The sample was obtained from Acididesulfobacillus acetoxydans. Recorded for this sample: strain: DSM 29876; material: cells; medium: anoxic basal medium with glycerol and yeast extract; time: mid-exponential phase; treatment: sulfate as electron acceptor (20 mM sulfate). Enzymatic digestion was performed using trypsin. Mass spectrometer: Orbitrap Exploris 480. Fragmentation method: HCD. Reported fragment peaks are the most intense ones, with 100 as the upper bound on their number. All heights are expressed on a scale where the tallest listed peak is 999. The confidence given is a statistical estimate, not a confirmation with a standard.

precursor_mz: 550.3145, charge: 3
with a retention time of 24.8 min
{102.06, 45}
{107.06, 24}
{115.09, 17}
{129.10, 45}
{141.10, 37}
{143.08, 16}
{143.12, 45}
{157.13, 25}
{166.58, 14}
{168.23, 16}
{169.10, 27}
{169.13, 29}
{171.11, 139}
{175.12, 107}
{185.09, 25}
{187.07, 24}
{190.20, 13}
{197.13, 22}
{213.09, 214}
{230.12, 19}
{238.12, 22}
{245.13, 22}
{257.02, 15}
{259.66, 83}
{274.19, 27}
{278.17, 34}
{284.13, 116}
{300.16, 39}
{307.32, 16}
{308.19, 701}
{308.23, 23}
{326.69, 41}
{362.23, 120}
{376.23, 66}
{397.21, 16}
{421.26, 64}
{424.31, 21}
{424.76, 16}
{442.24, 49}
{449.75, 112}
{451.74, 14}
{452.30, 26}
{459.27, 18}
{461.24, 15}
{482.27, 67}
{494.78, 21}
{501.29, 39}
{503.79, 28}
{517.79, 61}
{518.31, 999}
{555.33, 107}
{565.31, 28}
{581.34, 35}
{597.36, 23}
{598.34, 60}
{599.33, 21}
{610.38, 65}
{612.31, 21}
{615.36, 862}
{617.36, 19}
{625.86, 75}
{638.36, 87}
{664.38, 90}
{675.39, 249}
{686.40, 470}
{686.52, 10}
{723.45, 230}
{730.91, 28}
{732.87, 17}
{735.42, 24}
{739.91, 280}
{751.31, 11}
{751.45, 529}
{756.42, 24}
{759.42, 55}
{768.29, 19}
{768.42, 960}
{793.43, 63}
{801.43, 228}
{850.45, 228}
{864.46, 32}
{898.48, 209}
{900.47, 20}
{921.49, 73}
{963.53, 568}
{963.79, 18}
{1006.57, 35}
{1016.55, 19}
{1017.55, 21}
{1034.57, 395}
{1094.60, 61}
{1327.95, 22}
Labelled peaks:
| m/z | ion |
|---|---|
| 102.06 | Imm-E |
| 141.10 | int AP-28 |
| 143.12 | a2 |
| 169.10 | int AP |
| 169.13 | int PV-28 |
| 171.11 | b2 |
| 175.12 | y1 |
| 185.09 | int PD-28 |
| 187.07 | int GE |
| 197.13 | int PV |
| 213.09 | int PD |
| 245.13 | int PF |
| 259.66 | y4^2+ |
| 274.19 | y2 |
| 278.17 | b5^2+ |
| 284.13 | int PDA |
| 300.16 | b3 |
| 308.19 | y5^2+ |
| 326.69 | b6^2+ |
| 376.23 | b7^2+ |
| 421.26 | y3 |
| 424.76 | b8^2+ |
| 442.24 | int GEVR |
| 449.75 | y8^2+ |
| 452.30 | int VRPV |
| 482.27 | b9^2+ |
| 501.29 | y4-17 |
| 517.79 | b10^2+ |
| 518.31 | y4 |
| 555.33 | b5 |
| 598.34 | y5-17 |
| 615.36 | y5 |
| 625.86 | y11^2+ |
| 675.39 | y12^2+ |
| 686.40 | y6 |
| 723.45 | a7 |
| 730.91 | y13-18^2+ |
| 739.91 | y13^2+ |
| 751.45 | b7 |
| 759.42 | y14-18^2+ |
| 768.42 | y14^2+ |
| 801.43 | y7 |
| 898.48 | y8 |
| 963.53 | b9 |
| 1006.57 | a10 |
| 1016.55 | b10-18 |
| 1017.55 | b10-17 |
| 1034.57 | b10 |
| 1094.60 | y10 |
Sequence: LGEVRPVPDAPPFVR
Reliability: 0.99
Not ruled out: none found
Mods: none
Chemical formula: C76H121N21O20
Calculated monoisotopic mass: 1647.9097 Da
Matched intensity: 86%
Bond coverage: 14 of 14
Protein's organism: Acididesulfobacillus acetoxydans
Measured neutral mass: 1647.922 Da
Order taken from the database: none